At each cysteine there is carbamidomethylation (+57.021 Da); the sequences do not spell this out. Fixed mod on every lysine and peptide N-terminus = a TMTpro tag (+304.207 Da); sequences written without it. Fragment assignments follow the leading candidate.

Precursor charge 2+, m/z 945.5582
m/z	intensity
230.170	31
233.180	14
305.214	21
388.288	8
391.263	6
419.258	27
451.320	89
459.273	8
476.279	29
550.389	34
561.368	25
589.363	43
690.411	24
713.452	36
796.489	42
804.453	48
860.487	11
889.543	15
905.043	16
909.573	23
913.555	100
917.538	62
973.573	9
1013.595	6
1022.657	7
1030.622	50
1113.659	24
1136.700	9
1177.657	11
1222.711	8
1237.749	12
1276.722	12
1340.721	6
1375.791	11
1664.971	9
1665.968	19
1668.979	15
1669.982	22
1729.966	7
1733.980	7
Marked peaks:
- 451.32: y1
- 550.39: y2
- 713.45: y3
- 860.49: y4
- 973.57: y5
- 419.26: b1
- 476.28: b2
- 589.36: b3
- 690.41: b4
- 804.45: b5
- 917.54: b6
- 1030.62: b7
- 1177.66: b8
- 1340.72: b9
- 796.49: y4-CH4SO
- 909.57: y5-CH4SO
- 1022.66: y6-CH4SO
- 1136.70: y7-CH4SO
- 1237.75: y8-CH4SO
- 1013.60: b7-NH3
- 1113.66: b8-CH4SO
- 1276.72: b9-CH4SO
- 1375.79: b10-CH4SO
- 391.26: a1
- 561.37: a3
- 889.54: a6
- 913.56: precursor-CH4SO++
- 305.21: cleaved tag
Likeliest peptide: NGITNLLM[+15.9949]YVK (99%)
Chemical formula: C73[13C]14H146N16[15N]4O23S
Mass error: +4.1 ppm
Matched intensity: 83%
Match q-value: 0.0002
Taxon: Homo sapiens

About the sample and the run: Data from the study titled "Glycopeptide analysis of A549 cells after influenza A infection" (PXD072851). Sample conditions: organism: Homo sapiens; influenza A virus; strain: A549; material: cells; fraction: F13. The proteins had been digested by trypsin. The spectra were recorded with HCD fragmentation.